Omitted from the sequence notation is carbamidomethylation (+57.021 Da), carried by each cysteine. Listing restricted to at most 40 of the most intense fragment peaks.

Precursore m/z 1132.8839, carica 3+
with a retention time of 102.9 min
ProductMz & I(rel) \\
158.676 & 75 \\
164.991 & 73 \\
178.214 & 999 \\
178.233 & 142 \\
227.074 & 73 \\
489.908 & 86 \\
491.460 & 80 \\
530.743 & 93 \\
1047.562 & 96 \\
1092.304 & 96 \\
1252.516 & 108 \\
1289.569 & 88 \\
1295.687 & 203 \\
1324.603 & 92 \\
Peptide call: K[+114.0429]TTDEELEEMLESGNPAIFTSGIIDSQISK
P(correct): 60%
Other possibilities: something else (confidence 40%)
Neutral mass: 3395.630 Da
Explained peaks:
| m/z | ion |
|---|---|
| 530.74 | b8++ |
| 1047.56 | y10 |
| 1295.69 | y12 |

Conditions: The sample under study is from Homo sapiens. Sample details: strain: HEK293T; material: cells; genotype: mysterin wild type overexpression; extract: K-ε-GG ubiquitin remnant peptide enrichment. Proteins were subjected to digestion with trypsin. Acquisition: HCD on Orbitrap Fusion Lumos.